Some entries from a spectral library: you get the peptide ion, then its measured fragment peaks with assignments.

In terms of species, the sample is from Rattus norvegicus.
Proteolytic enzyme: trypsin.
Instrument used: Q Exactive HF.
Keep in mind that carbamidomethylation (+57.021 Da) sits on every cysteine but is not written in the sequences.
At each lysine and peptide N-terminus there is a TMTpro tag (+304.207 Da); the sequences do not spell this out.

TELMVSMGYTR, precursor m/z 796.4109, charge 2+
110.071,10
112.087,1 [immonium R-NH3]
115.087,4
116.071,1
120.081,4
136.076,5 [immonium Y]
138.055,3
158.092,2 [y1-NH3]
175.119,12 [y1]
200.139,3
204.087,2
213.087,4
226.119,3
228.134,4
230.170,5
232.177,2
233.180,4
259.140,3 [y2-NH3]
288.203,6
305.215,6 [tag ion]
312.156,2
323.225,9
341.219,3
348.257,3
388.289,2
406.262,3 [b1]
440.283,2
451.320,7
452.283,4
469.309,1
496.251,2 [y4]
535.305,4 [b2]
580.342,9
611.351,5
627.292,2 [y5]
648.389,6 [b3]
710.420,3
714.325,4 [y6]
779.430,10 [b4]
805.453,1
813.392,4 [y7]
878.498,6 [b5]
944.433,5 [y8]
947.520,2 [b6-H2O]
965.531,4 [b6]
1057.517,9 [y9]
1138.625,1
1153.592,4 [b8]
1186.560,6 [y10]
1287.608,3
1335.777,1
1359.642,5
1362.652,4
1386.653,4
1390.661,5
1400.660,2
1413.655,11
1416.665,15
1430.677,86
1434.689,90
1461.681,13
1547.781,2
1573.803,4
1591.813,100 [parent]
Match confidence: 0.99

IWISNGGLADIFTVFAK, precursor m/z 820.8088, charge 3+
120.081,15 [immonium F]
173.128,3 [IS-CO internal]
201.123,7 [IS internal]
229.093,3 [NGG internal]
229.118,3 [DI internal]
230.170,4
231.113,7 [FT-H2O internal]
233.180,4
249.123,4 [FT internal]
299.100,3
300.156,6 [LAD internal]
305.214,7 [tag ion]
316.125,3 [SNGG internal]
330.181,3
344.197,5
357.177,4 [GLAD internal]
388.288,3
390.304,3 [a1]
412.183,3
414.198,6
418.299,29 [b1]
429.209,3
451.320,51 [y1]
459.224,2
507.788,6
522.357,56 [y2]
528.240,3
598.245,3
604.378,28 [b2]
615.273,6
616.377,4
668.424,3
669.426,95 [y3]
689.466,4 [a3]
717.462,63 [b3]
728.361,3
729.462,8
768.494,25 [y4]
786.483,4 [b4-H2O]
804.494,26 [b4]
869.541,23 [y5]
900.525,4 [b5-H2O]
914.436,3
918.536,21 [b5]
975.558,25 [b6]
987.559,5
997.544,3
1004.586,4 [a7]
1015.553,21 [b7-NH3]
1016.618,16 [y6]
1032.580,100 [b7]
1100.646,4
1117.671,6 [a8]
1128.639,6 [b8-NH3]
1145.664,32 [b8]
1199.679,6 [b9-NH3]
1216.700,22 [b9]
1296.696,5
1313.712,18 [b10-H2O]
1314.696,5 [b10-NH3]
1331.728,59 [b10]
1444.813,8 [b11]
1656.903,3
1674.917,3 [b13-H2O]
Match confidence: 0.99

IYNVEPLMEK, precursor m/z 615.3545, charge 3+
110.071,1
120.081,3
136.076,10 [immonium Y]
169.133,1
183.149,28 [PL-CO internal]
209.092,1
211.144,19 [PL internal]
217.137,2
229.118,2 [VE internal]
230.170,4
232.177,1
233.095,2 [ME-CO internal]
233.180,3
261.091,2 [ME internal]
278.114,5 [YN internal]
294.181,2
305.215,9 [tag ion]
332.161,3
342.185,2 [PLM internal]
356.205,1 [y3²⁺]
388.288,2
390.304,9 [a1]
404.283,2
418.299,36 [b1]
440.283,1
450.317,1
451.320,35 [y1]
471.227,2 [EPLM internal]
553.367,2 [a2]
562.352,7 [y2-H2O]
564.404,1
580.361,64 [y2]
667.411,6 [a3]
693.390,1 [y3-H2O]
694.402,2
695.405,100 [b3]
711.403,52 [y3]
749.452,2
761.406,1
766.478,9 [a4]
785.377,1
794.473,41 [b4]
824.487,16 [y4]
895.520,5 [a5]
903.528,1 [y5-H2O]
906.491,4 [b5-NH3]
921.540,34 [y5]
923.515,50 [b5]
1133.651,1 [b7]
1468.704,2
1551.746,2
Match confidence: 0.99

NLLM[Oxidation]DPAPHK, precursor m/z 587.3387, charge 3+
110.071,12 [immonium H]
120.081,2
141.102,6 [PA-CO internal]
166.061,5
169.097,5 [PA internal]
207.124,7 [PH-CO internal]
230.170,5
233.181,3
235.119,15 [PH internal]
253.130,3
263.070,5 [M[Oxidation]D internal]
294.191,3
305.215,8 [tag ion]
323.227,5
342.719,3
388.288,7
391.262,2 [a1]
403.209,2 [PAPH internal]
418.295,2
419.258,13 [b1]
431.253,2
450.317,3
451.320,48 [y1]
496.273,2
504.347,5 [a2]
525.295,6
528.306,2
529.309,4
532.342,28 [b2]
580.362,2
593.372,3
598.364,7
617.431,4 [a3]
645.426,26 [b3]
667.422,5 [y3-H2O]
684.430,2
685.432,100 [y3]
693.386,5
696.398,3
697.399,5
706.457,2
709.405,3
728.464,5 [b4-CH4SO]
756.469,8 [y4]
792.462,6 [b4]
826.465,3
842.489,2
843.490,52 [b5-CH4SO]
853.522,29 [y5]
907.488,29 [b5]
940.544,2 [b6-CH4SO]
953.527,2
983.585,2
1011.581,7 [b7-CH4SO]
1016.586,2
1047.584,3 [a7]
1075.578,5 [b7]
1173.712,6
1375.732,2
1535.868,7
1538.881,6
1602.933,2
1603.882,2
1695.000,3
Match confidence: 0.99